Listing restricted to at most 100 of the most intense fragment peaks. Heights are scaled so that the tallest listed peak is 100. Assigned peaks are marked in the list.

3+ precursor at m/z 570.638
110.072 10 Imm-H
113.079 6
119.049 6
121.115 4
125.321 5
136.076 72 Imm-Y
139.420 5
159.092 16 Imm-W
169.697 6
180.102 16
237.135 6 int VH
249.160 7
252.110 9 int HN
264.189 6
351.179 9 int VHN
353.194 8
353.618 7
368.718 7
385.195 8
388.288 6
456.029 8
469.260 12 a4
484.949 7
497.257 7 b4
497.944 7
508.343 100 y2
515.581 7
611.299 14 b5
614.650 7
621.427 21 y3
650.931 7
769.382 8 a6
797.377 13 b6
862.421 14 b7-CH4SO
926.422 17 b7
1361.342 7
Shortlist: {"LM[Oxidation]VHNWEYLGK[TMTpro]": 0.98}
Formula: C73[13C]7H121N17[15N]2O20S
Matched intensity: 69%
Backbone bonds with an ion: 6 of 10
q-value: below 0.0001
Protein: V-type proton ATPase subunit H (Atp6v1h, Q8BVE3)
Species: Mus musculus
Residues whose order the peaks leave open: L1-H4, G10-K11

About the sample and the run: Material from Mus musculus was analysed. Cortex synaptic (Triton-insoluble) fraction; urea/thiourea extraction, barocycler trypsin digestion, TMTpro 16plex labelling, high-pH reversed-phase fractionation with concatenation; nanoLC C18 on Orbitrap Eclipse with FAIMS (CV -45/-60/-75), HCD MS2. Enzyme used for proteolysis: trypsin.